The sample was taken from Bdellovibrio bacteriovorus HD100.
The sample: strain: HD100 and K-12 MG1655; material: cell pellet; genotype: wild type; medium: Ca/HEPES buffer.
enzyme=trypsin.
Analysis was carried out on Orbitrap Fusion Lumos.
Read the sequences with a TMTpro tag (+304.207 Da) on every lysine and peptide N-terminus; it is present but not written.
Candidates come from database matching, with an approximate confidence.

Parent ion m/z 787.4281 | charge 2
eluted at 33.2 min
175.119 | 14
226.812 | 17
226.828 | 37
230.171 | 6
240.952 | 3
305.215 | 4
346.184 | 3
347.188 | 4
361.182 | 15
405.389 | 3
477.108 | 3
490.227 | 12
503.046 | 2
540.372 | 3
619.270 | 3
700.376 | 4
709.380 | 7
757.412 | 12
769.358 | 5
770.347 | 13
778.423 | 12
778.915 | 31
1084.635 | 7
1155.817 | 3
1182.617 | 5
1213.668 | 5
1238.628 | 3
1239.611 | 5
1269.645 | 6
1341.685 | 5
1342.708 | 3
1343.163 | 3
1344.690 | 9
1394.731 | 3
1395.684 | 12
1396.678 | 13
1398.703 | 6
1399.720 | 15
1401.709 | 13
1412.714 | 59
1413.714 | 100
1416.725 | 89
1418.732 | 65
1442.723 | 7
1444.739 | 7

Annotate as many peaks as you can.
175.12 = y(1) +R; 361.18 = y(3) +GE; 490.23 = y(4) +E; 619.27 = y(5) +E; 1182.62 = y(7) +MK; 1084.64 = b(4); 1213.67 = b(5) +E; 700.38 = b(7)++ +GE; 778.42 = parent-H2O++; 778.92 = parent-NH3++; 305.22 = whole tag

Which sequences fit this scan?
SMKEEGER (0.98)

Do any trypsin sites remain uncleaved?
1: after K3.

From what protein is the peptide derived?
Ribonuclease Y 1 (rny1, Q6MNQ3), residues 299 to 306.